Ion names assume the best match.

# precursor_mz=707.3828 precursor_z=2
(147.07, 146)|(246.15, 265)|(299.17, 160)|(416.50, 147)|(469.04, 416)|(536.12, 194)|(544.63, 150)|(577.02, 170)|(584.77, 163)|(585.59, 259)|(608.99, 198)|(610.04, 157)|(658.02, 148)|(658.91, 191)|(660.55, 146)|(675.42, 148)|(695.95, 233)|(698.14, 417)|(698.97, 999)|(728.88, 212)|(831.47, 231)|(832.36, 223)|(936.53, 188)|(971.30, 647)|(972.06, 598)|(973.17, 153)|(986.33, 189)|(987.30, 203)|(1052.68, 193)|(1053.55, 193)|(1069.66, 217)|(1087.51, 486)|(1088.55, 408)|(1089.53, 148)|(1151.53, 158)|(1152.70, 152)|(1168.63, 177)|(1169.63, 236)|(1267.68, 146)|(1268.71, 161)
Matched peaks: -
Peptide: unknown

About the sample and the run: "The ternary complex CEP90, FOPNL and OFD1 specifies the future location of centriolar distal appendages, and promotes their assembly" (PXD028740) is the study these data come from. Material from Homo sapiens was analysed. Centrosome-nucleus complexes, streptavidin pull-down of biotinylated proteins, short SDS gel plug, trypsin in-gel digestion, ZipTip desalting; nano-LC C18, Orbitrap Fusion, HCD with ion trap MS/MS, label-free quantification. Peptides were produced with trypsin as the protease. These are CID spectra acquired on Orbitrap Fusion. MS2 resolution: low (0.5 m/z tolerance).